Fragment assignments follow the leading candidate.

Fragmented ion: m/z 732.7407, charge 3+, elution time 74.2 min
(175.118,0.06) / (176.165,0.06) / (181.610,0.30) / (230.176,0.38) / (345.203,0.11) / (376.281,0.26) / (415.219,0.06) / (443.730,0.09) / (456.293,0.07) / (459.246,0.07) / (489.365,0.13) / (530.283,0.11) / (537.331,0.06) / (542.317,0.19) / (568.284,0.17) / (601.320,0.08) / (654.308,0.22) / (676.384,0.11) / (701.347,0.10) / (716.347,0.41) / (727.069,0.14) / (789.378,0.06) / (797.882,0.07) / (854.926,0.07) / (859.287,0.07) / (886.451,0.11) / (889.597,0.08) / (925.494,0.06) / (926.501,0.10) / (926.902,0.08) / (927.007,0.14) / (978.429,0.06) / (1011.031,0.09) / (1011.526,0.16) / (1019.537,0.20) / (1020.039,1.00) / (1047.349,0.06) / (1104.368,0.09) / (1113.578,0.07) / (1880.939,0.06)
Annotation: -
Matches: not identified
Neutral mass: 2195.200 Da

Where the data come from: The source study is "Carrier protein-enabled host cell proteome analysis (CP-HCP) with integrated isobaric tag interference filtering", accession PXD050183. organism=Escherichia coli. Sample conditions: strain: DH5-alpha; material: cell lysate digest; medium: LB broth. The proteins underwent trypsin digestion. Which instrument and fragmentation? Orbitrap Fusion and HCD.